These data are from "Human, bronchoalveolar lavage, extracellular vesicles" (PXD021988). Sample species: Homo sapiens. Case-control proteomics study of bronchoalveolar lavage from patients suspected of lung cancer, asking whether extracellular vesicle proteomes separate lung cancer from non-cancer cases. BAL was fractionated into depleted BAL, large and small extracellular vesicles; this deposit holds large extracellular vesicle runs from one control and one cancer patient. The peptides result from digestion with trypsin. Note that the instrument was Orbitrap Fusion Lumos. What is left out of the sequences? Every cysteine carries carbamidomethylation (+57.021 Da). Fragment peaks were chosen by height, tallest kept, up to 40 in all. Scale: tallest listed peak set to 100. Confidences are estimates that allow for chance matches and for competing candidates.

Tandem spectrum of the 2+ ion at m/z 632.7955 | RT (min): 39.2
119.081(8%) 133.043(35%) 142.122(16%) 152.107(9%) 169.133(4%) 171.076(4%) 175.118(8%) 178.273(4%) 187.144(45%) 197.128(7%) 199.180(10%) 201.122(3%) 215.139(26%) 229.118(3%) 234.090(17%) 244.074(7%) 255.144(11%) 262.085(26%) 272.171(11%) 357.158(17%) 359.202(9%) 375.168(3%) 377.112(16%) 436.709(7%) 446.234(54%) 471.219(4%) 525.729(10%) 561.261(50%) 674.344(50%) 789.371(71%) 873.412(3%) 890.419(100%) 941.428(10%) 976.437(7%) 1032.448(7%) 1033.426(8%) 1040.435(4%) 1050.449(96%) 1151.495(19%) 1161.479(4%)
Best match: LTCTDLDSSPR
Chance of being right: 0.99
Next best: none
Modified residues: only the fixed ones; Chemical formula: C50H85N15O21S; Mass error: -0.1 ppm; Taxon: Homo sapiens; Precursor neutral mass: 1263.576 Da; Residues the ladder does not order: none
Fragment matches: {"133.043": "Imm-C(cam)", "175.118": "y1", "187.144": "a2", "197.128": "b2-H2O", "201.122": "internal DL-CO", "215.139": "b2", "229.118": "internal DL", "234.090": "internal TC-CO", "244.074": "internal TC-H2O", "255.144": "y2-NH3", "262.085": "internal TC", "272.171": "y2", "357.158": "b3-H2O", "359.202": "y3", "375.168": "b3", "377.112": "internal CTD", "436.709": "y8-H2O(2+)", "446.234": "y4", "525.729": "y9(2+)", "561.261": "y5", "674.344": "y6", "789.371": "y7", "890.419": "y8", "1032.448": "y9-H2O", "1033.426": "y9-NH3", "1050.449": "y9", "1151.495": "y10"}